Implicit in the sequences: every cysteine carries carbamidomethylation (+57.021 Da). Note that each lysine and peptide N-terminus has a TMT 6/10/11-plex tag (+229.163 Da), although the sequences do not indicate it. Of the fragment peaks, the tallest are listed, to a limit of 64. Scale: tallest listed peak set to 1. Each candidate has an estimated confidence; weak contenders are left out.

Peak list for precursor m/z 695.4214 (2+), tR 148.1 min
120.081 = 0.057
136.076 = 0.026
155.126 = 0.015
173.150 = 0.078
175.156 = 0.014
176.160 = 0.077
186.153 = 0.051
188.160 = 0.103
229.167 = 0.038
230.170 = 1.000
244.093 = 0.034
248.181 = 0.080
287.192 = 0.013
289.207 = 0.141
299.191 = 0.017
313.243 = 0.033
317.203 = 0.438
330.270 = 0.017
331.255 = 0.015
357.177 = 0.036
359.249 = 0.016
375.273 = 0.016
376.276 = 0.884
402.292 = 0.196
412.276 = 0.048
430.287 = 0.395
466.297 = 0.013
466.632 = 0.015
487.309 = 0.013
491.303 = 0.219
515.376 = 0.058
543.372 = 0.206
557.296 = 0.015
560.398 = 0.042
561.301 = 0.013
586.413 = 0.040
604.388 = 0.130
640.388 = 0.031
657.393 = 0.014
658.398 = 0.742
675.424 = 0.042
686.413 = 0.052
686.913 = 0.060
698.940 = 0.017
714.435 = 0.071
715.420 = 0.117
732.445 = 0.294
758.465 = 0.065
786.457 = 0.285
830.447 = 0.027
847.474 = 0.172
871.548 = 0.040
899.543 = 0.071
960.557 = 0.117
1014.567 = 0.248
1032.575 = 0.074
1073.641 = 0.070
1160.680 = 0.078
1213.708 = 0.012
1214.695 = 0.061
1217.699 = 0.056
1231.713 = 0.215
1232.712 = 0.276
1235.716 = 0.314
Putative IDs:
1. SLLDQLDK: 0.99
Chemical formula: C56[13C]8H110N12[15N]2O19 | Theoretical neutral mass: 1388.8281 Da | Cleavages seen: 7 of 7 | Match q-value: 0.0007 | Protein: Nucleolar protein 56 (NOP56, O00567) | Protein positions: 173-180 | Species: Homo sapiens | Peptide ends: one end was not made by the enzyme | Order not fixed by the main ion series: none
Assignments:
376.276	y1
491.303	y2
604.388	y3
732.445	y4
847.474	y5
960.557	y6
1073.641	y7
317.203	b1
430.287	b2
543.372	b3
658.398	b4
786.457	b5
899.543	b6
1014.567	b7
359.249	y1-NH3
714.435	y4-H2O
715.420	y4-NH3
830.447	y5-NH3
412.276	b2-H2O
640.388	b4-H2O
289.207	a1
402.292	a2
515.376	a3
758.465	a5
871.548	a6
686.413	parent-H2O++
686.913	parent-NH3++
244.093	internal DQ
357.177	internal LDQ
230.170	cleaved tag

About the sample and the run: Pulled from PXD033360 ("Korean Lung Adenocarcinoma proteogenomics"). The sample was taken from Homo sapiens. Experimental condition: material: lung tissue; clinical group: never-smoker lung adenocarcinoma without EGFR or ALK alteration; extract: tryptic peptides, high-pH reversed-phase fraction, global proteome; fraction: 5. Peptides were produced with trypsin as the protease. The peptide ions were fragmented by HCD; the mass spectrometer was Q Exactive.